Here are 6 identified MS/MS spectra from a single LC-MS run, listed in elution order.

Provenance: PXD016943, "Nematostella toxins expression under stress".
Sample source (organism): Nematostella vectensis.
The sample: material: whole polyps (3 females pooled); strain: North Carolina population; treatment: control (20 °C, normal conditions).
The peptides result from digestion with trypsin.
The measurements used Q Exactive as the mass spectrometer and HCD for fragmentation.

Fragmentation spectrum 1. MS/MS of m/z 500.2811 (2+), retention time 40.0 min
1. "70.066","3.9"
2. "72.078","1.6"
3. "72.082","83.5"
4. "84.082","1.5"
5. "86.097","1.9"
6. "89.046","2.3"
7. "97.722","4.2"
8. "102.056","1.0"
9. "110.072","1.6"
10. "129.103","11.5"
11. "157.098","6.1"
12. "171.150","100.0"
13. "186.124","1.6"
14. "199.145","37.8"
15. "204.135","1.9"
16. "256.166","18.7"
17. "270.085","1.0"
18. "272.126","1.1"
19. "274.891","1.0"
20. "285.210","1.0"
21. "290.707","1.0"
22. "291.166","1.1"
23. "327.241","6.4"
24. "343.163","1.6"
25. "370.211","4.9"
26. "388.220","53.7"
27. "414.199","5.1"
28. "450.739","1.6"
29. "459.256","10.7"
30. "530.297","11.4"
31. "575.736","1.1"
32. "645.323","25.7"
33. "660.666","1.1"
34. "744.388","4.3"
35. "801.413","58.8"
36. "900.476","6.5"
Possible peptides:
* VVGVDAAPSGK	99%
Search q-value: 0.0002
Peak annotations: Imm-P 70.07, Imm-V 72.08, Imm-K-17 84.08, y1-18 129.10, internal VG 157.10, a2 171.15, y2-18 186.12, b2 199.15, y2 204.14, b3 256.17, internal GVD 272.13, y3 291.17, internal GVDA 343.16, y4-18 370.21, y4 388.22, y10(2+) 450.74, y5 459.26, y6 530.30, y7 645.32, y8 744.39, y9 801.41, y10 900.48

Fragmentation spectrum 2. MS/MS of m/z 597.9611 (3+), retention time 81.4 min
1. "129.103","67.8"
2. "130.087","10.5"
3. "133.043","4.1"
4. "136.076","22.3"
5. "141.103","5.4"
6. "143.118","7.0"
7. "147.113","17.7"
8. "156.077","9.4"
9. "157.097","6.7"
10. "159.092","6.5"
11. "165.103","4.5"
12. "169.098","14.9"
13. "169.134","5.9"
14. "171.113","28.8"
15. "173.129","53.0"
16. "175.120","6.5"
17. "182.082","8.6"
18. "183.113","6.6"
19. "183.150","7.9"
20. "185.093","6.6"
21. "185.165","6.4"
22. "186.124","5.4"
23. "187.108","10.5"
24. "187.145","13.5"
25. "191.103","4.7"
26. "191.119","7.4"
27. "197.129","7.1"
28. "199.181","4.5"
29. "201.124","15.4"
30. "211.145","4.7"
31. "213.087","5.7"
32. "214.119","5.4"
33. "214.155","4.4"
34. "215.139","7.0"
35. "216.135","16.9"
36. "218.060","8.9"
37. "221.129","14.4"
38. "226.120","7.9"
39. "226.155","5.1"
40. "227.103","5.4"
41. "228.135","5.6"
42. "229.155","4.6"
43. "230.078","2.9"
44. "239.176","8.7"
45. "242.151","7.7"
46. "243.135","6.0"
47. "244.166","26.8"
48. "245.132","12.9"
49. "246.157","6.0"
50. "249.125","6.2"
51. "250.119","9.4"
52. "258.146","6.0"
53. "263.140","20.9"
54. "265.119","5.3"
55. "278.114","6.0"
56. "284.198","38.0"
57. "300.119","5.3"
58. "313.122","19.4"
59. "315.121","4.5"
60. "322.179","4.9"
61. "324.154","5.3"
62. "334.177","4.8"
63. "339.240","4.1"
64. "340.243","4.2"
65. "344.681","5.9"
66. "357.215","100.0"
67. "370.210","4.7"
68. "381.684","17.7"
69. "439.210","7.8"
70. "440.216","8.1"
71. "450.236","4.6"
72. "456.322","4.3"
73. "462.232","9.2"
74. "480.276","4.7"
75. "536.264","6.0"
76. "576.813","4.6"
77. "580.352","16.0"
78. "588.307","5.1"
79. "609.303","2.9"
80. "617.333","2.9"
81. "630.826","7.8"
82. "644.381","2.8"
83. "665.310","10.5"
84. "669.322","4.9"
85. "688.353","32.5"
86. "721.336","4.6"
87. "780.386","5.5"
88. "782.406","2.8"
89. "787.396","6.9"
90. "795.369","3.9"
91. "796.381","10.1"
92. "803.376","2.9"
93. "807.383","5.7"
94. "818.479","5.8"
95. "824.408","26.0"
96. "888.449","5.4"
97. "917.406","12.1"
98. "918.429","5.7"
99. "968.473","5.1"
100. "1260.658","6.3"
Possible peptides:
* GPHFPEPLNDPSDIEK	90%
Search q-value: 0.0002
Peak annotations: y1-18 129.10, y1-17 130.09, y1 147.11, y2-18 258.15, b6-18(2+) 324.15, y6(2+) 344.68, b7(2+) 381.68, b4 439.21, b5 536.26, b6 665.31, y6 688.35, y7 803.38

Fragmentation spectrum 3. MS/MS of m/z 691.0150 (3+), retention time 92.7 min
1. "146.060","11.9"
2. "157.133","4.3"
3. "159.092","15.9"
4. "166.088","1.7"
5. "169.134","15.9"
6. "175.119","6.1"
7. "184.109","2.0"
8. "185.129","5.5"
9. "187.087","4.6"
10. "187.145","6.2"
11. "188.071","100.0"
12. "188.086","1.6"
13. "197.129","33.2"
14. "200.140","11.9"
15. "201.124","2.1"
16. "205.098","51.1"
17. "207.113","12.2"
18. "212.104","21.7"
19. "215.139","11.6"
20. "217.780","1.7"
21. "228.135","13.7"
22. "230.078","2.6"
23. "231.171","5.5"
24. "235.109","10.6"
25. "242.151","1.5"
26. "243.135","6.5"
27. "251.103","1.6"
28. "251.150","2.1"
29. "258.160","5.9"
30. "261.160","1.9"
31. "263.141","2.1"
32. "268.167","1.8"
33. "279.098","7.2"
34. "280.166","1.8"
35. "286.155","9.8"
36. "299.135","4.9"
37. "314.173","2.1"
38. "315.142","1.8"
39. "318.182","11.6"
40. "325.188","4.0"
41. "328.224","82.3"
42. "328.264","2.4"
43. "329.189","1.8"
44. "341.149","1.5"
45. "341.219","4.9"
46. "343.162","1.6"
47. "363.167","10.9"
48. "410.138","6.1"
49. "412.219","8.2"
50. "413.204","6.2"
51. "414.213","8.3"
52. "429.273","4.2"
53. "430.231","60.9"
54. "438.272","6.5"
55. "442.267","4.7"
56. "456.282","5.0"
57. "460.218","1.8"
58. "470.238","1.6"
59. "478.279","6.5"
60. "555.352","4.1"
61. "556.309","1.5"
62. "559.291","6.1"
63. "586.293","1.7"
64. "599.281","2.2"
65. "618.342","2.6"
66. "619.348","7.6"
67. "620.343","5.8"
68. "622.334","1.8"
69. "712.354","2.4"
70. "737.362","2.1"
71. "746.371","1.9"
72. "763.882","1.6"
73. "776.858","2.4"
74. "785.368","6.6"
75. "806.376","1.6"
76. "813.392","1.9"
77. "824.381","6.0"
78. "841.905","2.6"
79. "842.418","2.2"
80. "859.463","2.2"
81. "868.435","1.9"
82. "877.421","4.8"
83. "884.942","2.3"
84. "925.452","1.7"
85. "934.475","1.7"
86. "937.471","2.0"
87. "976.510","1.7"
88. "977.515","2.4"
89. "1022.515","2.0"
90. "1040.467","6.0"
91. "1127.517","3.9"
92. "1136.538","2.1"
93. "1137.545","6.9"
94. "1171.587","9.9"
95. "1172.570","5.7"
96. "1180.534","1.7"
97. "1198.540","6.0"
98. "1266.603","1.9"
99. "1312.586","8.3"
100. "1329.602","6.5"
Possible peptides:
* VWQLGSQTPNFTLEGHEK	90%
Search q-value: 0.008
Peak annotations: Imm-W 159.09, y3(2+) 207.11, a2 258.16, b2 286.16, b3 414.21, y4 470.24, y10(2+) 586.29, y5 599.28, y6 712.35, y16-17(2+) 884.94, y10 1171.59

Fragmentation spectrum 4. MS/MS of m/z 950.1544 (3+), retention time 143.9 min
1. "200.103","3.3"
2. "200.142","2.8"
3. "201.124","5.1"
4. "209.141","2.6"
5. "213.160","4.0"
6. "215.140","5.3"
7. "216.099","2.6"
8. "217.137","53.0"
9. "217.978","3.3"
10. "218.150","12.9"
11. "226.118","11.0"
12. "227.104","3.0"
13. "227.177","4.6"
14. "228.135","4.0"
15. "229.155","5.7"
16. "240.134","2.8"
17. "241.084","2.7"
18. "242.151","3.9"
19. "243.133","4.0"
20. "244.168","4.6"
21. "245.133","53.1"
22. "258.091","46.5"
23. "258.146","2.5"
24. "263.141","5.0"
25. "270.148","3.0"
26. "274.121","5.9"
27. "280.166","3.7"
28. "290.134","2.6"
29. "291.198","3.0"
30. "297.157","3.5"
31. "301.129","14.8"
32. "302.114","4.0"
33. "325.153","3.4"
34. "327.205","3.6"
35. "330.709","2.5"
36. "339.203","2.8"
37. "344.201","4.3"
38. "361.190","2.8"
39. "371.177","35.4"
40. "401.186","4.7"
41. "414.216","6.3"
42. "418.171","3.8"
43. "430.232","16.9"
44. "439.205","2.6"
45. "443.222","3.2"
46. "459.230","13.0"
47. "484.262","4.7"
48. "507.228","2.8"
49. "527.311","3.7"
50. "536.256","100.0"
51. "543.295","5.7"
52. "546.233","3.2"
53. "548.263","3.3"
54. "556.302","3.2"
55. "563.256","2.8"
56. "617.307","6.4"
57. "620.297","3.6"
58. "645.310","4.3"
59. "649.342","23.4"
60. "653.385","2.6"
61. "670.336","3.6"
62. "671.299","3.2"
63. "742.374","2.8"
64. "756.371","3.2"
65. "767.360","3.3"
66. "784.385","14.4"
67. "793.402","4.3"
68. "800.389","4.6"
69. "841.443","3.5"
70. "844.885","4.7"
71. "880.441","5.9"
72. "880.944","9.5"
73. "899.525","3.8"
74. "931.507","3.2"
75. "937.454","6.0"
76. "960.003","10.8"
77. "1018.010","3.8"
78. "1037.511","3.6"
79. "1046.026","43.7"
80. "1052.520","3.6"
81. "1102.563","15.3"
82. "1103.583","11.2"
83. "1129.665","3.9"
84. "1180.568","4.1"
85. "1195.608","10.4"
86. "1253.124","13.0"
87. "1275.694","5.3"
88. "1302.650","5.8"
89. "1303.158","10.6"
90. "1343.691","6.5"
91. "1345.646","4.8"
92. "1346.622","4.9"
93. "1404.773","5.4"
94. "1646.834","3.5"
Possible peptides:
* MLVDWLGDGSQELEFTQSILRPDAK	90%
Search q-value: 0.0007
Peak annotations: y2-18 200.14, y2-17 201.12, a2 217.14, y2 218.15, b2 245.13, b3 344.20, internal VDW 401.19, y4 430.23, b4 459.23, y10-17(2+) 556.30, b5 645.31, y8 899.53, y17(2+) 960.00, y19-17(2+) 1037.51, y19(2+) 1046.03, y20(2+) 1102.56, y21(2+) 1195.61, y22(2+) 1253.12, y11 1275.69, y23(2+) 1302.65, y23(2+)+i 1303.16, y12 1404.77

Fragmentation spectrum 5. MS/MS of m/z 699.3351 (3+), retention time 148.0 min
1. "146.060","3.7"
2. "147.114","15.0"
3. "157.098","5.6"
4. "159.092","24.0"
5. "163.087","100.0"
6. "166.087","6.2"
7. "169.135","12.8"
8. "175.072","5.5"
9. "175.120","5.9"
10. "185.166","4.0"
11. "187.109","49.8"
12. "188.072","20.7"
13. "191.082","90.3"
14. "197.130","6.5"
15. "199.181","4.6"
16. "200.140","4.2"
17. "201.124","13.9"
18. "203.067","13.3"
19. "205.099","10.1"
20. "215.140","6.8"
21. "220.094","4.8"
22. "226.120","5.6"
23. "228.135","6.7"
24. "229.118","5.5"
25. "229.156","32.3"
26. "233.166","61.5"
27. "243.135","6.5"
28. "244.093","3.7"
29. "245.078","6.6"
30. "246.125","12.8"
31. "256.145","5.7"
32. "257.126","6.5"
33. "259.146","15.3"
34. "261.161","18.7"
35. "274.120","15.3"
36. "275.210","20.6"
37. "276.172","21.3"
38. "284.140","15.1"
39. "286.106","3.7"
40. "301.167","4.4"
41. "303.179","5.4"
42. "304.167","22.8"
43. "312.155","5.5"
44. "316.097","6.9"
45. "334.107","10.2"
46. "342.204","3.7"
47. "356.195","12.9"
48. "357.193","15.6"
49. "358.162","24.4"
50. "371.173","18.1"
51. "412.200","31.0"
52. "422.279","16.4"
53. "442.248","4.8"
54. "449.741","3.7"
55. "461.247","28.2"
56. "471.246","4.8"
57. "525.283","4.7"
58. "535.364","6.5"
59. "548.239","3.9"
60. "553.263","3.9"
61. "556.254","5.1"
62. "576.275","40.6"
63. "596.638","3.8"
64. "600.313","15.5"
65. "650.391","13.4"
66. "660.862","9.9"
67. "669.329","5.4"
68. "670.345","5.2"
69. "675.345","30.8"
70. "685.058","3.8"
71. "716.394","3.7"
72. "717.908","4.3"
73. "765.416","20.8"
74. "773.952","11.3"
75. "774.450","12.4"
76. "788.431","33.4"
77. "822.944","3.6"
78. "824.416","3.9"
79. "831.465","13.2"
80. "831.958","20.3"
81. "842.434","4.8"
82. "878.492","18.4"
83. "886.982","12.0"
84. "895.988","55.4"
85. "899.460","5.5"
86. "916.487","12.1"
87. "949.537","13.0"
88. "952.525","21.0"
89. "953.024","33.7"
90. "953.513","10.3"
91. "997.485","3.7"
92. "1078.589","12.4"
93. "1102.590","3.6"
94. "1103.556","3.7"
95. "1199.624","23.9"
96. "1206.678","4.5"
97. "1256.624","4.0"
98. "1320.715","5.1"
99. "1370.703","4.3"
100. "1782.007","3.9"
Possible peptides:
* DSMFDTSLPWQLVDSAAGR	99%
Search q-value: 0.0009
Peak annotations: Imm-W 159.09, a2 175.07, y1 175.12, b2 203.07, y3 303.18, b3-18 316.10, b3 334.11, y4-17 357.19, y9-18(2+) 449.74, y5 461.25, y6 576.28, y11(2+) 600.31, y7 675.35, y8 788.43, y9-17 899.46, y9 916.49, y11 1199.62

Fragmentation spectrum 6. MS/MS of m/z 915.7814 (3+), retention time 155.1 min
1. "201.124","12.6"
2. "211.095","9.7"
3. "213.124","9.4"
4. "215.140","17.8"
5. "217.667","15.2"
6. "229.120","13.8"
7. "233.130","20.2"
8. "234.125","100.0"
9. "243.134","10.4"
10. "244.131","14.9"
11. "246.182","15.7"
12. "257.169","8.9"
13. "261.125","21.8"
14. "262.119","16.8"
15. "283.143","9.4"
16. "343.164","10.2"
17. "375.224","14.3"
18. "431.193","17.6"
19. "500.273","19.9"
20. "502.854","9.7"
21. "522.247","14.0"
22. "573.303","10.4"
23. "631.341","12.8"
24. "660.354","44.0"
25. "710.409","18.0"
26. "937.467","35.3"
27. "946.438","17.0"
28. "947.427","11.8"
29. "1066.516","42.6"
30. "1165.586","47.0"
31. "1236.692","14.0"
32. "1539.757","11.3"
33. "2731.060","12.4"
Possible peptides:
* NFPAFDLWTDPYLVENYGDLEVK	90%
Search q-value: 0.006
Peak annotations: internal DL-28 201.12, internal LE-28 215.14, internal DL 229.12, internal PY-28 233.13, a2 234.13, internal LE 243.13, y2 246.18, internal PY 261.13, b2 262.12, internal VEN 343.16, y3 375.22, internal PAFD 431.19, y6 660.35, y8 937.47, y9 1066.52, y10 1165.59